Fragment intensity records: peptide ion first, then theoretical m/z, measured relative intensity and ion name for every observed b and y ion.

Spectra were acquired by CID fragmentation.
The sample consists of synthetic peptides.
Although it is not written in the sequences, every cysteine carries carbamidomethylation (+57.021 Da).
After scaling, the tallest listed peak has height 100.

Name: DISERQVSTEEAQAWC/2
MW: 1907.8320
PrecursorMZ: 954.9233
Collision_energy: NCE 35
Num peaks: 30
365.128 21 y2
436.165 14 y3
564.224 11 y4
601.294 3 b5
635.261 9 y5
637.797 1 b11²⁺
673.315 2 b12²⁺
729.353 7 b6
737.344 4 b13²⁺
764.303 22 y6
772.863 48 b14²⁺
797.352 3 y13²⁺
828.421 55 b7
840.868 10 y14²⁺
865.903 100 b15²⁺
893.346 12 y7
897.410 4 y15²⁺
915.453 17 b8
994.393 10 y8
1016.501 18 b9
1081.426 27 y9
1145.543 24 b10
1180.494 4 y10
1274.586 26 b11
1308.552 2 y11
1345.623 29 b12
1464.654 2 y12
1473.682 46 b13
1544.719 53 b14
1730.798 6 b15

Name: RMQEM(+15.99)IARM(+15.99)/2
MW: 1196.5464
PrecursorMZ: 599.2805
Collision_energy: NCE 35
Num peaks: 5
516.758 100 b8²⁺
545.250 50 b4
653.311 21 y5
805.370 14 b6
876.407 14 b7

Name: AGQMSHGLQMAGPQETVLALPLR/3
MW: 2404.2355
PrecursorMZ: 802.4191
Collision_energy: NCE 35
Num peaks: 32
385.256 47 y3
455.714 4 b9²⁺
498.340 55 y4
521.234 3 b10²⁺
556.752 6 b11²⁺
569.377 41 y5
570.343 12 y10²⁺
585.263 5 b12²⁺
612.256 3 b6
618.869 14 y11²⁺
647.380 13 y12²⁺
682.461 80 y6
697.819 4 b14²⁺
748.419 6 y14²⁺
762.340 22 b15²⁺
781.529 14 y7
782.361 9 b8
812.864 10 b16²⁺
862.398 65 b17²⁺
882.577 14 y8
910.420 17 b9
918.940 52 b18²⁺
954.459 100 b19²⁺
1009.546 2 y19²⁺
1011.620 99 y9
1041.460 8 b10
1059.527 1 b21²⁺
1112.498 18 b11
1116.069 2 b22²⁺
1169.519 18 b12
1236.731 5 y11
1293.753 7 y12

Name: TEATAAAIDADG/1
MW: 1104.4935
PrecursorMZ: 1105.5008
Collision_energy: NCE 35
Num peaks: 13
474.219 1 b5
490.214 1 y5
545.257 6 b6
561.251 5 y6
616.294 18 b7
632.289 8 y7
703.326 3 y8
729.378 48 b8
804.373 6 y9
844.405 30 b9
875.411 8 y10
915.442 41 b10
1030.469 100 b11

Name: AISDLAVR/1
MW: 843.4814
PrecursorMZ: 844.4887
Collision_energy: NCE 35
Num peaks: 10
274.187 1 y2
345.224 3 y3
387.187 8 b4
458.309 100 y4
500.271 5 b5
571.309 9 b6
573.336 5 y5
660.367 3 y6
670.377 3 b7
773.452 1 y7

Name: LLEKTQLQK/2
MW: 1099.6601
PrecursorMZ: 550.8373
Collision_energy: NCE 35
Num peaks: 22
227.175 28 b2
242.660 2 b4²⁺
258.661 14 y4²⁺
275.171 7 y2
356.218 10 b3
357.213 2 b6²⁺
373.232 9 y6²⁺
388.255 12 y3
413.755 2 b7²⁺
437.753 47 y7²⁺
477.785 1 b8²⁺
484.313 6 b4
494.295 72 y8²⁺
516.314 13 y4
585.361 7 b5
617.362 76 y5
713.419 10 b6
745.457 57 y6
826.503 20 b7
874.499 100 y7
954.562 23 b8
987.583 5 y8

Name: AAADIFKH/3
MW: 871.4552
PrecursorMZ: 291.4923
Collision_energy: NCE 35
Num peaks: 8
143.081 11 b2
156.077 2 y1
272.666 9 y4²⁺
329.146 2 b4
330.179 2 y5²⁺
365.698 100 y6²⁺
401.216 62 y7²⁺
431.240 1 y3

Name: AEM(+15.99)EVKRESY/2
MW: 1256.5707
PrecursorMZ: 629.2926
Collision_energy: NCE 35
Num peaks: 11
348.122 5 b3
455.735 5 y7²⁺
477.165 16 b4
495.240 21 b8²⁺
529.253 100 y8²⁺
538.756 37 b9²⁺
554.257 42 y4
576.233 21 b5
682.352 37 y5
781.420 26 y6
910.463 11 y7

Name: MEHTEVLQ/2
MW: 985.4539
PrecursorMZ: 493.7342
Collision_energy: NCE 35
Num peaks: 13
147.076 19 y1
260.160 24 y2
261.090 4 b2
359.229 4 y3
398.149 4 b3
420.700 6 b7²⁺
428.214 4 y7²⁺
589.319 2 y5
628.240 7 b5
726.378 1 y6
727.308 39 b6
840.392 100 b7
855.421 2 y7

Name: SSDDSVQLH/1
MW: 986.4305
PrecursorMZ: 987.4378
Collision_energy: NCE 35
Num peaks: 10
397.219 21 y3
405.125 18 b4
492.157 9 b5
496.288 16 y4
583.320 61 y5
591.226 19 b6
698.347 60 y6
719.284 41 b7
813.374 13 y7
832.368 100 b8